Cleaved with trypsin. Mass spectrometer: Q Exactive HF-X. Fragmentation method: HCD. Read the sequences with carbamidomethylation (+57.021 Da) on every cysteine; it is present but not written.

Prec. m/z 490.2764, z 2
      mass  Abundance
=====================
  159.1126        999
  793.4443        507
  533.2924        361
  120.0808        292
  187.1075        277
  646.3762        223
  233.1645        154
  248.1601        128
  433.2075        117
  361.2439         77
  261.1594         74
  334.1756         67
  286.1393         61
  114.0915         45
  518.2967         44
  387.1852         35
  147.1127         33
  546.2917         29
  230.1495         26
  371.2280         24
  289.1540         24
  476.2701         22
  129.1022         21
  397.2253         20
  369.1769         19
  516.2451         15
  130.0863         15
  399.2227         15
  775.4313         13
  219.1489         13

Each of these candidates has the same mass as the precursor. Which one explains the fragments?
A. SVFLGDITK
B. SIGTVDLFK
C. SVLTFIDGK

Best fit: A

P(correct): 99%
Fragment matches: {"120.0808": "imm. F", "129.1022": "y1-H2O", "130.0863": "y1-NH3", "147.1127": "y1", "159.1126": "a2", "187.1075": "b2", "230.1495": "y2-H2O", "233.1645": "internal FL-CO", "248.1601": "y2", "261.1594": "internal FL", "286.1393": "internal LGD", "334.1756": "b3", "361.2439": "y3", "387.1852": "internal GDIT", "397.2253": "y7(2+)", "399.2227": "internal LGDI", "433.2075": "internal FLGD", "476.2701": "y4", "533.2924": "y5", "646.3762": "y6", "775.4313": "y7-H2O", "793.4443": "y7"}